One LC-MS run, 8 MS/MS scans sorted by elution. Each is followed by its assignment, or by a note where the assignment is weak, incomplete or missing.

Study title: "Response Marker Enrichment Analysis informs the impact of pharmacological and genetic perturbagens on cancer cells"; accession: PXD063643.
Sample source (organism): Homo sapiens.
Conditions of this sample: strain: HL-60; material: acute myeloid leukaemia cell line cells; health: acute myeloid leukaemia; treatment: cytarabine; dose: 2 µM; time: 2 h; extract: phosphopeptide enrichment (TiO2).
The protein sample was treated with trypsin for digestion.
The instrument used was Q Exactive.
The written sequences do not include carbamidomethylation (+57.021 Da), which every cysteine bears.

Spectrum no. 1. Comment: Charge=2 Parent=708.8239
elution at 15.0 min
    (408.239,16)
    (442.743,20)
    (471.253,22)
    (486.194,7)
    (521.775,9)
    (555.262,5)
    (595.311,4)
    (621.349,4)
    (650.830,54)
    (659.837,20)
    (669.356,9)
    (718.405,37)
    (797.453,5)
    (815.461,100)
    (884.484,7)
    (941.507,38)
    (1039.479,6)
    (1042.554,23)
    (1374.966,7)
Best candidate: EFTGS[+79.9663]PPSSATKK
Reliability: high
Protein match: TBC1 domain family member 5 (TBC1D5, Q92609); Species: Homo sapiens; Observed mass: 1415.633 Da; Order not fixed by the main ion series: E1-T3, G4-S5, S8-K13
Fragment ions: 408.239 y8^2, 442.743 y9-H3PO4^2, 471.253 y10-H3PO4^2, 521.775 y11-H3PO4^2, 595.311 y12-H3PO4^2, 621.349 y6, 659.837 prec-H3PO4^2, 718.405 y7, 797.453 y8-H2O, 815.461 y8, 884.484 y9-H3PO4, 941.507 y10-H3PO4, 1039.479 y10, 1042.554 y11-H3PO4

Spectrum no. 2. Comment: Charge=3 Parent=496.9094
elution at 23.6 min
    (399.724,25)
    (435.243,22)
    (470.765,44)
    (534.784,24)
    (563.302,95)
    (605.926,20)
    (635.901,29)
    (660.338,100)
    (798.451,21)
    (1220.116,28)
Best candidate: VS[+79.9663]PGQAAPAMARPR
Reliability: fairly high
Protein match: Tonsoku-like protein (TONSL, Q96HA7); Species: Homo sapiens; Observed mass: 1487.706 Da; Order not fixed by the main ion series: V1-P3, P8-R14
Fragment ions: 399.724 y7^2, 435.243 y8^2, 470.765 y9^2, 534.784 y10^2, 563.302 y11^2, 798.451 y7

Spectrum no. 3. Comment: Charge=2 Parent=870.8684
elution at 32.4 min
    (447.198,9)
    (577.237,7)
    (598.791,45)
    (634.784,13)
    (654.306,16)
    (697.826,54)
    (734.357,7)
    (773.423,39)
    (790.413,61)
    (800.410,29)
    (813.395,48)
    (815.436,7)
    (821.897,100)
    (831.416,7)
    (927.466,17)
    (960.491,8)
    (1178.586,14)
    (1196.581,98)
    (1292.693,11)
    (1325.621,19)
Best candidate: TFS[+79.9663]EPGDHPGMLTSGK
Reliability: fairly high
Other candidates: T[+79.9663]FSEPGDHPGMLTSGK - very low
These differ only in where the modification sits.
Protein match: Uridine-cytidine kinase 1 (UCK1, Q9HA47); Species: Homo sapiens; Observed mass: 1739.722 Da; Order not fixed by the main ion series: T1-S3, P5-D7, P9-K16
Fragment ions, assuming the first: 598.791 y12^2, 654.306 y13-H2O^2, 697.826 y14-H3PO4^2, 790.413 y8, 927.466 y9, 1196.581 y12, 1325.621 y13

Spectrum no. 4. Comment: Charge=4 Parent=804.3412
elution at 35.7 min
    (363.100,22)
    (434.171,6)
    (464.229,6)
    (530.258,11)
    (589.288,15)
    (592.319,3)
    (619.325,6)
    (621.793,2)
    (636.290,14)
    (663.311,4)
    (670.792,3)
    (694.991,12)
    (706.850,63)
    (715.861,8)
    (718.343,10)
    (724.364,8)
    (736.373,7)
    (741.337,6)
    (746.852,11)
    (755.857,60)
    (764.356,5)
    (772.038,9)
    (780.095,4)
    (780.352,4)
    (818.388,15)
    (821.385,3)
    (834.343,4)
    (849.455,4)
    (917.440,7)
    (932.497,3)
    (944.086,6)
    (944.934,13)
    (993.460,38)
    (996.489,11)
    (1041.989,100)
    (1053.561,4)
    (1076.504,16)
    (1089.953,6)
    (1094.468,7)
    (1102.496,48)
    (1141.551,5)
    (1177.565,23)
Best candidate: CSDVSELSSS[+79.9663]PPGPYHQEPYVCKPEER
Reliability: medium
Other candidates: CSDVS[+79.9663]ELSSSPPGPYHQEPYVCKPEER - very low; CSDVSELS[+79.9663]SSPPGPYHQEPYVCKPEER - very low
These differ only in where the modification sits.
Protein match: 5'-AMP-activated protein kinase subunit beta-1 (PRKAB1, Q9Y478); Species: Homo sapiens; Observed mass: 3213.336 Da
Fragment ions, assuming the first: 363.100 b3, 530.258 y4, 589.288 y9^2, 694.991 y17^3, 818.388 y6, 917.440 y7, 944.934 y15^2, 993.460 y16^2, 1041.989 y17^2, 1076.504 y18-H3PO4^2, 1177.565 y9

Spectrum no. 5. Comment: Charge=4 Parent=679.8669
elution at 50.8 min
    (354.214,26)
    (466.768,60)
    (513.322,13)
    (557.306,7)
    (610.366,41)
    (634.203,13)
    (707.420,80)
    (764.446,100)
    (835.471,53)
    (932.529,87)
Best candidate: SKS[+79.9663]PPKVPIVIQDDSLPAGPPPQIR
Reliability: medium
Other candidates: S[+79.9663]KSPPKVPIVIQDDSLPAGPPPQIR - very low
These differ only in where the modification sits.
Protein match: SUZ RNA-binding domain-containing (SZRD1, Q7Z422); Species: Homo sapiens; Observed mass: 2715.438 Da
Fragment ions, assuming the first: 354.214 y6^2, 466.768 y9^2, 557.306 b10^2, 610.366 y5, 707.420 y6, 764.446 y7, 835.471 y8, 932.529 y9

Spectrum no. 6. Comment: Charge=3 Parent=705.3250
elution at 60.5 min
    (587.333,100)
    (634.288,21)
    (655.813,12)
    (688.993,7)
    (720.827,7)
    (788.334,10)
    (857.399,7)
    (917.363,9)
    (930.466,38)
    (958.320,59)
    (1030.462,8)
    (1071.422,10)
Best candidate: KGSMS[+79.9663]DSANILDEVPFPAR
Reliability: very low
Other candidates: KGSMSDS[+79.9663]ANILDEVPFPAR - very low; KGS[+79.9663]MSDSANILDEVPFPAR - very low
These differ only in where the modification sits.
Observed mass: 2112.953 Da
Fragment ions, assuming the first: 587.333 y5, 930.466 y8, 958.320 b9, 1071.422 b10

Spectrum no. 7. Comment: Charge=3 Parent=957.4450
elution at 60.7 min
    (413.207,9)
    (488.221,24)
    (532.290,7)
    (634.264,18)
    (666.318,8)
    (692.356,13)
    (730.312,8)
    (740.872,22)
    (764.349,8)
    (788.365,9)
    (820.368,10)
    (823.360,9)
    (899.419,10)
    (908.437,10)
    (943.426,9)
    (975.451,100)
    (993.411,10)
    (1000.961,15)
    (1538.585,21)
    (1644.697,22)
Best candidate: AGSNEDPILAPSGT[+79.9663]PPPTIPPDETFGGR
Reliability: very low
Other candidates: AGSNEDPILAPS[+79.9663]GTPPPTIPPDETFGGR - very low; AGS[+79.9663]NEDPILAPSGTPPPTIPPDETFGGR - very low
These differ only in where the modification sits.
Observed mass: 2869.313 Da
Fragment ions, assuming the first: 488.221 y9^2, 666.318 y6, 692.356 y13^2, 740.872 y14^2, 943.426 y18-NH3^2, 975.451 y9

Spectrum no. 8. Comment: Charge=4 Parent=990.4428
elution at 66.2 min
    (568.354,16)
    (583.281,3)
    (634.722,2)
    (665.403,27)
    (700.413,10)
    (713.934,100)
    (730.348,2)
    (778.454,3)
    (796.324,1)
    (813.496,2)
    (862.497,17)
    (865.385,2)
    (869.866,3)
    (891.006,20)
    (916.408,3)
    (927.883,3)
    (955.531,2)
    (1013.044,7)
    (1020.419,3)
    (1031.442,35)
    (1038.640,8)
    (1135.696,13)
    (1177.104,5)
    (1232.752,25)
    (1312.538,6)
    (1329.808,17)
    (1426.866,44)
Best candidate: ADDFPVRDDPS[+79.9663]DVT[+79.9663]DEDEGPAEPPPPPKLPLPAFR
Reliability: fairly high
Protein match: Rab-like protein 6 (RABL6, Q3YEC7); Species: Homo sapiens; Observed mass: 3957.742 Da; Order not fixed by the main ion series: A1-D8, P10-E16, P20-A21, P27-K28, P30-R35
Fragment ions: 568.354 y10^2, 583.281 internal PVRDD, 665.403 y12^2, 700.413 y6, 713.934 y13^2, 778.454 y14^2, 813.496 y7, 862.497 y16^2, 891.006 y17^2, 916.408 b8, 955.531 y18^2, 1013.044 y19^2, 1031.442 b9, 1038.640 y9, 1135.696 y10, 1232.752 y11, 1312.538 b12-H3PO4, 1329.808 y12, 1426.866 y13